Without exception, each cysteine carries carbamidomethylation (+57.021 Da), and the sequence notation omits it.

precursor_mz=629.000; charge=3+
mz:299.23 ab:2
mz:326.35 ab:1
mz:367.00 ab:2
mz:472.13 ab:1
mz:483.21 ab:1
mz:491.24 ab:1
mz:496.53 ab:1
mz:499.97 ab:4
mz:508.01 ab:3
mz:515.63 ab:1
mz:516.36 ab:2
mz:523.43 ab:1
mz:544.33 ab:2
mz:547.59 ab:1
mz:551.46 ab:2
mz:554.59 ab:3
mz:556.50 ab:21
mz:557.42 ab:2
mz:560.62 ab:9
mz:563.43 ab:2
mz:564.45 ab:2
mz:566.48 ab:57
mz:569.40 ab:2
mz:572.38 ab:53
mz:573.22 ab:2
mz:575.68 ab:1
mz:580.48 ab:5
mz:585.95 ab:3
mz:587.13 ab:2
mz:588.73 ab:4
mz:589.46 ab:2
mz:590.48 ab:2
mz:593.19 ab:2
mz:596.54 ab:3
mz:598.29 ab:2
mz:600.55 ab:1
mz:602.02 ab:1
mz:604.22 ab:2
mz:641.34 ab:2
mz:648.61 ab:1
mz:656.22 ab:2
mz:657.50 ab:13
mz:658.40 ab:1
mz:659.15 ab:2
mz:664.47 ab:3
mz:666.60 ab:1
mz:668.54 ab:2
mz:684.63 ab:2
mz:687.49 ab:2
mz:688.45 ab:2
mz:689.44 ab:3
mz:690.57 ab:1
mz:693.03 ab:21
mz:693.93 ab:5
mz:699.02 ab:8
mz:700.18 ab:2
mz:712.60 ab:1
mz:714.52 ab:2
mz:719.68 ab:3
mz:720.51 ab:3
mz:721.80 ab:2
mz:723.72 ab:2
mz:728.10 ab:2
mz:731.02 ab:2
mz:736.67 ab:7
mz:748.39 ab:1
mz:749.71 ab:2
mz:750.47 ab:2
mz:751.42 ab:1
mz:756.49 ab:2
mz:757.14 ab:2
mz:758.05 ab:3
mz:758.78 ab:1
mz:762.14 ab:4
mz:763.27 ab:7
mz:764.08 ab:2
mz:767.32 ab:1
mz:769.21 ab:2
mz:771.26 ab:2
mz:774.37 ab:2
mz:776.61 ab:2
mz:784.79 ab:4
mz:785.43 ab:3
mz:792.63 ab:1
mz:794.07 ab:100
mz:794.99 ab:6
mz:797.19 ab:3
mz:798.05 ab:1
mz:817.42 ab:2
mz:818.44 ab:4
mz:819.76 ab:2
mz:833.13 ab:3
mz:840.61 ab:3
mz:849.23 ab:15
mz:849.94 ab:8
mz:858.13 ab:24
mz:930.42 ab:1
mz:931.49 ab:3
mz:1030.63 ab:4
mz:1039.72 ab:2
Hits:
1. GLQN(+0.98)SASDLRGQLQQLR, 0.90
Mods: deamidation on N4
Theoretical neutral mass: 1883.9813 Da
Assignments:
y6 785.43
y8++ 499.97
y9++ 556.50
y12++ 693.03
y13++ 736.67
y14++ 794.07
y15++ 858.13
b7 659.15
y15-H2O++ 849.23
y15-H2O+++ 566.48
b6 or y15+++ 572.38
y5 or y11++ 657.50

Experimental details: Organisms in this study: Mus musculus and Rattus norvegicus. The sample: material: brain membrane fraction; treatment: affinity purification with anti-NRX1A; method: Orbitrap Elite, CID top10. Proteins were subjected to digestion with trypsin. Fragmentation used: CID. Expect fragment mass errors of up to 0.5 m/z.